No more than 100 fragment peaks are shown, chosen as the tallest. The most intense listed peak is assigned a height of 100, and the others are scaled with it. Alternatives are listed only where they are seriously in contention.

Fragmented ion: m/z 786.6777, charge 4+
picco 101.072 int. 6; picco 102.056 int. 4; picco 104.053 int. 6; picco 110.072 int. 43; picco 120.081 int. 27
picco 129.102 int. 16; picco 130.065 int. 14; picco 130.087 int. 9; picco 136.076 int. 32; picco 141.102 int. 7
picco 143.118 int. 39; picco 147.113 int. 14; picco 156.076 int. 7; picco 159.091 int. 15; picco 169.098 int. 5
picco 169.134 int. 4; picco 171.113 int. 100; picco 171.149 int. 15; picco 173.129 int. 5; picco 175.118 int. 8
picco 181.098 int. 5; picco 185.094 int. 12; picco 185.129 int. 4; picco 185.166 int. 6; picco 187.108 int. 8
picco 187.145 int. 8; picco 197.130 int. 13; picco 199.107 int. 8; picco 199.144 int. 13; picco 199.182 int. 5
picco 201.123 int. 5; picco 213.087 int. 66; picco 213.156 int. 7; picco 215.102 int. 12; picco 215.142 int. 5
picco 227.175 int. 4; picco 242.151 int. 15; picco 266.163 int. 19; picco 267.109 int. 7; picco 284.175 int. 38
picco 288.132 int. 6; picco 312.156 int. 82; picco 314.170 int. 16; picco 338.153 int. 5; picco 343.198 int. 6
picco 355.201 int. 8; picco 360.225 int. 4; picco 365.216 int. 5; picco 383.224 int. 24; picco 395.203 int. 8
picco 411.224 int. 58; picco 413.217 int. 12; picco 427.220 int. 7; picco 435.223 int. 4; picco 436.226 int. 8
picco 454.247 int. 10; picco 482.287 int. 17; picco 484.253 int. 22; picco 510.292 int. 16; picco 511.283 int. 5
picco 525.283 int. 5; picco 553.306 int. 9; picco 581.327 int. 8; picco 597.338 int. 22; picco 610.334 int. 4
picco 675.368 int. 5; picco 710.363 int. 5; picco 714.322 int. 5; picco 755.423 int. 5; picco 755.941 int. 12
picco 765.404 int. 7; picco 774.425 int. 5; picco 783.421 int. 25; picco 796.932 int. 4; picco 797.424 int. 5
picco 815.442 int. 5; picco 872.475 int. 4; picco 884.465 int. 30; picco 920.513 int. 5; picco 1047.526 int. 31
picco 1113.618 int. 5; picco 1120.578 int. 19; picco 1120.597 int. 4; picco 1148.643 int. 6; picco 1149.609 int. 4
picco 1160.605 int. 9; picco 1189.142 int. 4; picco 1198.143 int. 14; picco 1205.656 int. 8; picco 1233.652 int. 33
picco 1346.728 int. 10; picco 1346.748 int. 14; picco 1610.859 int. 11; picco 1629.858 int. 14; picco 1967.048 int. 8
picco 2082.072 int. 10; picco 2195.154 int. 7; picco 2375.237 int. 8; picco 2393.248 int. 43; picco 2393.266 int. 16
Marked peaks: 147.11: y1 +K, 284.18: y2 +H, 413.22: y3 +E, 484.25: y4 +A, 597.34: y5 +L, 783.42: y6 +W, 884.47: y7 +T, 1047.53: y8 +Y, 1160.61: y9 +L, 1610.86: y13, 1967.05: y16 +TVR, 2082.07: y17 +D, 2195.15: y18 +L, 2393.27: y20 +PT, 171.11: b2 +VA, 242.15: b3 +A, 553.31: b6 +PDV, 129.10: y1-H2O, 130.09: y1-NH3, 266.16: y2-H2O, 395.20: y3-H2O, 765.40: y6-H2O, 2375.24: y20-H2O, 436.23: b5-H2O, 143.12: a2, 312.16: int. PDV, 314.17: int. DVV, 411.22: int. PDVV, 427.22: int. PTLD, 510.29: int. PDVVV, 102.06: imm(E), 110.07: imm(H), 136.08: imm(Y), 159.09: imm(W)
Candidate sequences:
#1 VAAPDVVVPTLDTVRHEALLYTWLAEHK 0.99
PTMs: none | Formula: C145H227N37O41 | Calculated monoisotopic mass: 3142.6815 Da | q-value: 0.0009 | Measured neutral mass: 3142.682 Da | Stretches of unproven order: V1-A2, P4-V6, P9-T10, T13-R15, H16-L19

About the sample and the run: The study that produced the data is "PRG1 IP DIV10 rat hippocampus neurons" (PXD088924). Material from Rattus norvegicus was analysed. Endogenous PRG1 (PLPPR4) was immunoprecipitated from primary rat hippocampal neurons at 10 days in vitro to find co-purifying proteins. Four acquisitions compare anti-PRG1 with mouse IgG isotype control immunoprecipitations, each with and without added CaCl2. The sample: material: primary hippocampal neurons, immunoprecipitate; time: 10 days in vitro. Protease: trypsin. Run on Q Exactive HF-X. Multiply charged fragments may be listed at their singly charged m/z, since the data were charge-deconvoluted.